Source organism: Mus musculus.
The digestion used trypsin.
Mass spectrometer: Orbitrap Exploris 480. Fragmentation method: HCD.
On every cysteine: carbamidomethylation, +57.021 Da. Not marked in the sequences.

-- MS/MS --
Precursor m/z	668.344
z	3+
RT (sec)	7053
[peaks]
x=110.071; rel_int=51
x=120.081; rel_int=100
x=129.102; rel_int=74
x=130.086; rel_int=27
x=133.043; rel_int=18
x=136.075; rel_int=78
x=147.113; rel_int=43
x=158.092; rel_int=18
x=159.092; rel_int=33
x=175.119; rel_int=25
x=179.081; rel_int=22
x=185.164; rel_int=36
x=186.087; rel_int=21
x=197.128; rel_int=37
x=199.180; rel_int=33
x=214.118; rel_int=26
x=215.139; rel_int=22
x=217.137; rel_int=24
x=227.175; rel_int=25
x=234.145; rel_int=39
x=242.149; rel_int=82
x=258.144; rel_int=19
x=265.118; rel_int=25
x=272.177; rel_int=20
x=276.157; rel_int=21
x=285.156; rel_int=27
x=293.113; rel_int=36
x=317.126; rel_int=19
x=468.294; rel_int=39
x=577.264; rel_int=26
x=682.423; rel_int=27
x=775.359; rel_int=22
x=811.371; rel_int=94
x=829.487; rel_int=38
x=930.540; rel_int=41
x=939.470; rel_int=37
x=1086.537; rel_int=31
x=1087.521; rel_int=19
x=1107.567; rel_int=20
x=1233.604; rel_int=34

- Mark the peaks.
  imm. H = 110.071; imm. F = 120.081; y1-H2O = 129.102; y1-NH3 = 130.086; y1 = 147.113; int. NA-CO = 158.092; imm. W = 159.092; int. NA = 186.087; int. LL-CO = 199.180; int. VN = 214.118; int. LL = 227.175; b3 = 242.149; y2-H2O = 258.144; y2 = 276.157; int. VNA = 285.156; int. NAM = 317.126; y4 = 577.264; y12++ = 775.359; y6 = 811.371; y7 = 939.470; y8 = 1086.537; y9 = 1233.604

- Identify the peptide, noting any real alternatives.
  GALLVNAMFFKPHWDEK [99%]

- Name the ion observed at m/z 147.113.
  The identity of the m/z 147.113 peak is y1: the last residue (K), charge 1+.